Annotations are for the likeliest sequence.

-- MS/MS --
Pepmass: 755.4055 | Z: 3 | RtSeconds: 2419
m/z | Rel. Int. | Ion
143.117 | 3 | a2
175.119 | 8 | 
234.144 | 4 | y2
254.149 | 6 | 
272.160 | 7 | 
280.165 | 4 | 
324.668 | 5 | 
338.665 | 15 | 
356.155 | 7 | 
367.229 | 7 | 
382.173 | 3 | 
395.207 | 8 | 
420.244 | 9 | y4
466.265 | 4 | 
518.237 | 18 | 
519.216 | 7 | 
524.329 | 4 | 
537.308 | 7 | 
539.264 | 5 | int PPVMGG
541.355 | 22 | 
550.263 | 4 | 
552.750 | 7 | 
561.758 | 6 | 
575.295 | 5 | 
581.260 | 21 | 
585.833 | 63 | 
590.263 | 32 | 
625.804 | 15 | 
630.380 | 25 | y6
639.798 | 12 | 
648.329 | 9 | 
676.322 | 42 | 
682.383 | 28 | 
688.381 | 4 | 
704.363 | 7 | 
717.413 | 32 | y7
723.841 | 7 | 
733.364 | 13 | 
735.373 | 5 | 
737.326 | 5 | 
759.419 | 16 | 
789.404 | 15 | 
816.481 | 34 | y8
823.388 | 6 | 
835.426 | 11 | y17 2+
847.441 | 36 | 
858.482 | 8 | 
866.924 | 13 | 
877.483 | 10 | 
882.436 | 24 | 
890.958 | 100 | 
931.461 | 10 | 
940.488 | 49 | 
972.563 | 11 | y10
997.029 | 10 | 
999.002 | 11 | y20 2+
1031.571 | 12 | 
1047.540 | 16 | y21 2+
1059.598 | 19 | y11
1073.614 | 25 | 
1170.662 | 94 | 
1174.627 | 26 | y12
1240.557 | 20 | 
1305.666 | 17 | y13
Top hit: GIPPVMGGHLMDSGVVSPISVSK
Est. probability: 90%
Modified residues: none
Calculated monoisotopic mass: 2263.1705 Da
Error: +10.7 ppm
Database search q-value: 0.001
Protein match: 6-phosphogluconolactonase (PPAR00522_LOCUS5963, A0A7S0UUJ4)
Residues: 59-81
Observed mass: 2263.195 Da
Residues the ladder does not order: G1-I2, P4-M6, G7-L10, G14-V15, P18-I19, S20-V21, S22-K23

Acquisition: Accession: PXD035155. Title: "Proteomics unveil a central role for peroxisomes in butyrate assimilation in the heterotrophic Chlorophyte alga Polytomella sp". The sample is from Polytomella sp. SAG 198.80. The sample: strain: SAG 198.80; material: cells; medium: HBP medium with butyrate (1 gC/L); time: exponential growth phase. enzyme=trypsin. Instrument | Q Exactive HF.